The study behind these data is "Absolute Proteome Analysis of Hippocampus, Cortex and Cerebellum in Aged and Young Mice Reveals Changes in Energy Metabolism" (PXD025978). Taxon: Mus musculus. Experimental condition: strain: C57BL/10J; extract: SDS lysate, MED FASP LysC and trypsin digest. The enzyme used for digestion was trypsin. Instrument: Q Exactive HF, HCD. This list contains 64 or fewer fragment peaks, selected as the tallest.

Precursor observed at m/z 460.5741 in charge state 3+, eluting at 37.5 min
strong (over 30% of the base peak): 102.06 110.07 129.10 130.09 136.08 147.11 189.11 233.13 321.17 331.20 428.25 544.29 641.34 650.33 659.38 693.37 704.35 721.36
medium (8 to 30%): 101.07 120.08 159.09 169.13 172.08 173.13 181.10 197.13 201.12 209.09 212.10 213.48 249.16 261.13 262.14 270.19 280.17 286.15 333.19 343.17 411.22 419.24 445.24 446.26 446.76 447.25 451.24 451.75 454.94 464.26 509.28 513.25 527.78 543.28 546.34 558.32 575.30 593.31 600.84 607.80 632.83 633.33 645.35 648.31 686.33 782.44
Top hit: EPVREGAPPNWK (90%)
Modifications: none; Mass error: +0.8 ppm; Bond coverage: 5 of 11; Source protein: Actin-like protein 6B (Actl6b, Q99MR0); Protein's organism: Mus musculus; Order not fixed by the main ion series: E1-V3, R4-A7, P9-N10
Ions assigned:
ion	m/z
a1	102.06
y1-H2O	129.10
y1-NH3	130.09
y1	147.11
immonium W	159.09
b2-H2O	209.09
y5^2	321.17
y2	333.19
internal-REG	343.17
b4-H2O	464.26
y9^2	527.78
y4	544.29
b5-H2O	593.31
y5	641.34
b6-H2O	650.33
b7-H2O	721.36